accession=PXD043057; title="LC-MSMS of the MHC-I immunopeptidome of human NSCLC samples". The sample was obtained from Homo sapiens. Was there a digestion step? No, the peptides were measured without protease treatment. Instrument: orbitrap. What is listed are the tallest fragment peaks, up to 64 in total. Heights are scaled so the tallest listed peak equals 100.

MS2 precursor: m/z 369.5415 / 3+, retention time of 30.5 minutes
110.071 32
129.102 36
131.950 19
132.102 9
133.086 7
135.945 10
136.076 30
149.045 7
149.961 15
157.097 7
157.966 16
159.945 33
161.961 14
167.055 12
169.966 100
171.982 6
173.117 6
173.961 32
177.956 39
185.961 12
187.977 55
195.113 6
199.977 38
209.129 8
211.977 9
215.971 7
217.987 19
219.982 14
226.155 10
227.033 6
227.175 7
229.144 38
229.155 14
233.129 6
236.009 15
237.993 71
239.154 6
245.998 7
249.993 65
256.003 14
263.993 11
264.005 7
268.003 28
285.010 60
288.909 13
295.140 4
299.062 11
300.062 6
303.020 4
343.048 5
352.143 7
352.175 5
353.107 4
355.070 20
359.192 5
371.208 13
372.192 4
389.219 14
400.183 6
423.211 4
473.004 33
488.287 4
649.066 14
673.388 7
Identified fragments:
y1+	132.102
immonium Y	136.076
b3++	195.113
b2-NH3+	209.129
b2+	226.155
b3-H2O+	371.208
b3-NH3+	372.192
b3+	389.219
b4+	488.287
Best candidate: KPYVTKEEL, 0.90
PTMs: none | Calculated monoisotopic mass: 1105.6019 Da | Explained intensity: 9% | Bond coverage: 4 of 8 | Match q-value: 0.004 | Stretches of unproven order: K1-P2, T5-E8